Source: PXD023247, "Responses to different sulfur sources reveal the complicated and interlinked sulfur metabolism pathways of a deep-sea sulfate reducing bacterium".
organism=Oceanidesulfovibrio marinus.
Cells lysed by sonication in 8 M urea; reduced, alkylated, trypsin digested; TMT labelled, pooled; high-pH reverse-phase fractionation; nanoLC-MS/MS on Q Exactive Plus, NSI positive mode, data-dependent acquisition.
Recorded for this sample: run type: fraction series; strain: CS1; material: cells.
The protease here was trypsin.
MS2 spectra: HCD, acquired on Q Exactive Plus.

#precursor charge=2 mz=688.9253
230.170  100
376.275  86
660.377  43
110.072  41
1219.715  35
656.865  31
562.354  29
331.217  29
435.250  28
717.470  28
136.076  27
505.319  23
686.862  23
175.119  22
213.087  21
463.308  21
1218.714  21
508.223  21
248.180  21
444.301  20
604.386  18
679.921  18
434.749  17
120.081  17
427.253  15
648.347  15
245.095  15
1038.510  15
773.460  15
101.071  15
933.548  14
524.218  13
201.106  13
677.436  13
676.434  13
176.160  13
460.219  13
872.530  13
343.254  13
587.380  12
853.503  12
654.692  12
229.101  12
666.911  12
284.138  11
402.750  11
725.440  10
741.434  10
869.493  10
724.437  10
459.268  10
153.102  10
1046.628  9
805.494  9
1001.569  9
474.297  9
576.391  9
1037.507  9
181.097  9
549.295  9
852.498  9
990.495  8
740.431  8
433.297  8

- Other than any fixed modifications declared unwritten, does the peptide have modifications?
  Yes. Present: a TMT 6/10/11-plex tag on the N-terminus and a TMT 6/10/11-plex tag on K8.

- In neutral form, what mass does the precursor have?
  Subtract 1.00728 from the m/z and multiply the result by 2: 1375.836 Da.

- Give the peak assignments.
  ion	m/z
y1	376.275
y2	505.319
y3	604.386
y4	717.470
y6	933.548
y7	1046.628
b1	331.217
b2	444.301
b4	660.377
b5	773.460
b6	872.530
b7	1001.569
p-H2O^2	679.921
intact tag	230.170

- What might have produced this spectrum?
  (tmt)-TITDLVEK(tmt) [99%]

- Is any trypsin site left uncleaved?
  Zero missed sites.